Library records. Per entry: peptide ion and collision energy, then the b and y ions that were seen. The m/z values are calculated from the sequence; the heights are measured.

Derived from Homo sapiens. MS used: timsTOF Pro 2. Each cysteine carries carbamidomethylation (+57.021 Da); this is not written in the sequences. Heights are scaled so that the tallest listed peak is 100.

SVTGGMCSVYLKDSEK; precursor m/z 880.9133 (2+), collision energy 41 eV
345.177=89 b4
693.269=28 b7
879.370=63 b9
882.457=91 y7
1068.557=44 y9
1398.639=100 b13

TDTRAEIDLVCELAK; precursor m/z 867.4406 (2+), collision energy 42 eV
331.234=61 y3
460.277=61 y4
474.231=100 b4
674.310=29 b6
902.421=61 b8
1015.505=53 b9
1114.574=71 b10
1403.647=100 b12

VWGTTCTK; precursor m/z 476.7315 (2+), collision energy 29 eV
286.155=19 b2
408.191=60 y3
509.239=38 y4
610.286=26 y5
667.308=100 y6
853.387=42 y7

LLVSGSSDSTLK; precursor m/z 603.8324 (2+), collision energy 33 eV
227.175=80 b2
326.244=29 b3
361.245=14 y3
448.277=14 y4
563.304=12 y5
650.336=39 y6
737.368=100 y7
794.389=46 y8
881.421=29 y9
947.468=87 b10
980.490=33 y10

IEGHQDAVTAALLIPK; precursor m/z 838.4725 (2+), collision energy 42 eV
244.166=80 y2
357.250=76 y3
437.214=29 b4
470.334=46 y4
565.273=100 b5
583.418=25 y5
680.300=56 b6
751.337=83 b7
826.540=10 y8
850.405=88 b8
925.608=37 y9
996.645=23 y10
1022.490=44 b10
1093.527=44 b11
1111.672=33 y11
1206.611=89 b12
1239.731=46 y12
1319.695=39 b13
1432.779=59 b14
1433.811=25 y14

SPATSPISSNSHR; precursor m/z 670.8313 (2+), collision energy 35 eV
357.177=100 b4
399.210=25 y3
444.209=47 b5
600.285=53 y5
687.317=34 y6
800.401=11 y7
897.454=32 y8
984.486=62 y9
1085.533=74 y10
1156.571=11 y11

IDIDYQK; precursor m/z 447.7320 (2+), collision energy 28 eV
229.118=36 b2
275.171=31 y2
438.235=27 y3
457.229=41 b4
553.262=67 y4
666.346=48 y5
781.373=100 y6

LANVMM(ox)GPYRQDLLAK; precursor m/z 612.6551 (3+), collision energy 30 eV
299.171=100 b3
444.318=29 y4
580.825=83 y10++
654.342=76 y11++
719.863=54 y12++
769.397=60 y13++
826.418=68 y14++
843.505=12 y7
861.937=51 y15++
1103.621=13 y9
1160.642=12 y10
1307.678=16 y11
1438.718=66 y12

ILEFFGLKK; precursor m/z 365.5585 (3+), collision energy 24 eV
275.208=28 y2
388.292=100 y3
445.313=82 y4
592.382=66 y5
739.450=25 y6
868.493=12 y7

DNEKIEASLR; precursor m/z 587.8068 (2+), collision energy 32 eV
359.120=40 b3
375.235=29 y3
446.272=71 y4
487.215=8 b4
575.315=100 y5
600.299=12 b5
688.399=60 y6
816.494=42 y7
945.536=33 y8

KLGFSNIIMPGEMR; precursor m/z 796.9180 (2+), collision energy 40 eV
299.208=76 b3
533.308=54 b5
589.276=71 y5
720.317=53 y6
760.435=78 b7
833.401=29 y7
946.485=28 y8
1004.560=100 b9
1060.528=67 y9
1351.650=25 y12
1418.717=31 b13

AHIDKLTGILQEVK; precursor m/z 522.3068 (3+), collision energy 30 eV
322.187=40 b3
375.224=56 y3
418.735=78 b8++
437.214=63 b4
503.282=14 y4
531.819=100 b10++
565.309=56 b5
616.366=42 y5
622.366=82 y11++
729.451=40 y6
786.472=34 y7
887.520=32 y8
949.547=93 b9
1000.604=14 y9
1128.699=32 y10